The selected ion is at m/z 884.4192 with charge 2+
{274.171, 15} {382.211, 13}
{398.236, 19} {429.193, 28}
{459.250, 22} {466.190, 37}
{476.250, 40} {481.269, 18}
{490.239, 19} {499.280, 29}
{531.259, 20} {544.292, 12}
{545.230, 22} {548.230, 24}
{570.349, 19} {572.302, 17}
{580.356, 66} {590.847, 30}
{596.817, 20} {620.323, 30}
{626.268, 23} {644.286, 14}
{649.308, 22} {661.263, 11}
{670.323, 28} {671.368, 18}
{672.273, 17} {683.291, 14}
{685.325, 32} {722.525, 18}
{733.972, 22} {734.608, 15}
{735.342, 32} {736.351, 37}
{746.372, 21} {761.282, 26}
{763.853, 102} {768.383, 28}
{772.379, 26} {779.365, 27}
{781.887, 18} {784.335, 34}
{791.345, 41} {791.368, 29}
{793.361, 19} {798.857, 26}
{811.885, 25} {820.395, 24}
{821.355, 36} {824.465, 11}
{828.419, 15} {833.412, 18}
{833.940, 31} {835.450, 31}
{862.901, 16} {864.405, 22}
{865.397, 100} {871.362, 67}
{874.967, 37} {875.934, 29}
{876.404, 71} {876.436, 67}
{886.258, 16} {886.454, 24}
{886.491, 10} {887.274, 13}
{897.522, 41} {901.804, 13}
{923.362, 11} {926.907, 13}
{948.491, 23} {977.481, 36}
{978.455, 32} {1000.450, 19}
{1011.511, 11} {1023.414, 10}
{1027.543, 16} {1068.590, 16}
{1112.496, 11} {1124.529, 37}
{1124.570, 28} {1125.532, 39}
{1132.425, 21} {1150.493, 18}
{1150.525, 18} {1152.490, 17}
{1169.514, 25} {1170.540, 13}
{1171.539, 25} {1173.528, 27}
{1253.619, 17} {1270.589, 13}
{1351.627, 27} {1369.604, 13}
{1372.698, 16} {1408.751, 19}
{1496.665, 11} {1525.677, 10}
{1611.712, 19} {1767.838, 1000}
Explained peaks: 620.323 -> y5; 735.342 -> y6; 864.405 -> y7; 977.481 -> y8; 1124.529 -> y9; 670.323 -> y11 2+; 1525.677 -> y13; 429.193 -> b4; 644.286 -> b6; 791.368 -> b7; 1496.665 -> b13; 626.268 -> b6-H2O; 1125.532 -> y9 iso1
Call: IEDASQFIEDNPHPR, 70%
Measured neutral mass: 1766.824 Da

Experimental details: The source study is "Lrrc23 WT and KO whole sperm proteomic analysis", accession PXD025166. The sample was sourced from Mus musculus. Sample conditions: material: sperm; genotype: wild type; extract: urea lysate, trypsin digest. Digestion: trypsin. Instrument: timsTOF Pro.